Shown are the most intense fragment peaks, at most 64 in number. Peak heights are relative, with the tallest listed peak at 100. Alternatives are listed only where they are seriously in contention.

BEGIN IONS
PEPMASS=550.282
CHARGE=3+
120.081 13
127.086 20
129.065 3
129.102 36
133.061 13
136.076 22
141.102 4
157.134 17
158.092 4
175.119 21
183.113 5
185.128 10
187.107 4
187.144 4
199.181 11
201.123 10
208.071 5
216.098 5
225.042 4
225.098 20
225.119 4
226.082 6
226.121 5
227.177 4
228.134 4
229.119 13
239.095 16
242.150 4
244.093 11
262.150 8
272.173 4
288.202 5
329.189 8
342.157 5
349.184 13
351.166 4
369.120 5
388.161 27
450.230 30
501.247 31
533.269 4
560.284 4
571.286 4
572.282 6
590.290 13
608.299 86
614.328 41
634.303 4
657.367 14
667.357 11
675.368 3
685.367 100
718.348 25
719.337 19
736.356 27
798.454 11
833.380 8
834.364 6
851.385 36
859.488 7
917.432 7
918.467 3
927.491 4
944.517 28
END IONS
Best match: SHYLLAIDQGTTSSR
Chance of being right: 0.99
Also possible: none found
Modified residues: none
Calculated mass: 1647.8216 Da
Intensity explained: 73%
Cleavages seen: 12 of 14
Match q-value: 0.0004
Protein match: Glycerol kinase 1 (glpK1, Q9HY41)
Protein positions: 2-16
Matched peaks: 136.076 imm. Y; 157.134 int LA-CO; 158.092 y1-NH3; 175.119 y1; 185.128 int LA; 199.181 int LL-CO; 201.123 int ID-CO; 216.098 int DQ-CO; 225.098 b2; 227.177 int LL; 229.119 int ID; 244.093 int DQ; 262.150 y2; 349.184 y3; 388.161 b3; 450.230 y4; 501.247 b4; 533.269 y5-H2O; 590.290 y6-H2O; 608.299 y6; 614.328 b5; 657.367 a6; 667.357 b6-H2O; 685.367 b6; 718.348 y7-H2O; 719.337 y7-NH3; 736.356 y7; 798.454 b7; 833.380 y8-H2O; 834.364 y8-NH3; 851.385 y8

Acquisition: The sample was sourced from Pseudomonas aeruginosa BWHPSA046. Sample conditions: strain: PAO1; material: total cell lysate; extract: streptavidin enrichment of desthiobiotin-clicked proteins. The peptides result from digestion with trypsin. Recorded on Q Exactive Plus. Where isotope peaks gave a fragment's charge, it was converted to its singly charged m/z.